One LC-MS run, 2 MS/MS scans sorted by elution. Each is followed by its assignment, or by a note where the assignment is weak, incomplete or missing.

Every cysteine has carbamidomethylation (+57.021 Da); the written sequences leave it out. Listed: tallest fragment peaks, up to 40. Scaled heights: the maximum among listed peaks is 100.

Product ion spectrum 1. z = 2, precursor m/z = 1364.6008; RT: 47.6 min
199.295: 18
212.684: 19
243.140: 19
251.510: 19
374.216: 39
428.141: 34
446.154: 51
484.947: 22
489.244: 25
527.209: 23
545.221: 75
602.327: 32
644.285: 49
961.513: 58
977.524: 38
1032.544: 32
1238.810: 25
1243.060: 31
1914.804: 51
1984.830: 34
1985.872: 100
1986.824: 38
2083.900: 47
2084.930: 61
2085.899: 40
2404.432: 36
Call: SGDADVVVAGGCENM(ox)SMAPYVLDQAR (prob. 0.55); SGDADVVVAGGCENMSM(ox)APYVLDQAR (prob. 0.35)
From protein: Acetyl-CoA acetyltransferase (ANACAC_00256, B0M9N4)
Peak identities (first sequence): y18+ 1985.872 | b6+ 545.221 | y19+ 2084.930 | y8+ 961.513 | y17+ 1914.804 | b5+ 446.154 | b7+ 644.285 | y3+ 374.216 | b5-H2O+ 428.141 | y9+ 1032.544 | y5+ 602.327 | y4+ 489.244 | b6-H2O+ 527.209

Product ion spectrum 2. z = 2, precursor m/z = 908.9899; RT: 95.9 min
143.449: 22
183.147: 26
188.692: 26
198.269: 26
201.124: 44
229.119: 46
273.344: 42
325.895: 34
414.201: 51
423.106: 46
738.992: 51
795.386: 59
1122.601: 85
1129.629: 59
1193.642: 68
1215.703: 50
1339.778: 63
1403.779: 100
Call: DIANPIATILSAAMM(ox)LR (prob. 0.50); DIANPIATILSAAM(ox)MLR (prob. 0.40)
From protein: 3-isopropylmalate dehydrogenase (leuB, B0MCE2)
Peak identities (first sequence): y13+ 1403.779 | y10+ 1122.601 | y11+ 1193.642 | y13-CH4SO+ 1339.778 | y7+ 795.386 | b4+ 414.201 | b2+ 229.119 | a2+ 201.124

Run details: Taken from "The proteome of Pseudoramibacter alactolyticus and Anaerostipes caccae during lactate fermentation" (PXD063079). Organisms in this study: Anaerostipes caccae and Pseudoramibacter alactolyticus. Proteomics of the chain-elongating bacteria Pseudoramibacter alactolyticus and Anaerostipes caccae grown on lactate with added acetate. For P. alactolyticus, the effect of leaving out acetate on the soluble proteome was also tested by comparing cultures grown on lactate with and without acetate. Experimental condition: material: cells; time: mid-exponential phase. Digestion enzyme: trypsin. Tandem mass spectra were obtained on Q Exactive by means of HCD fragmentation.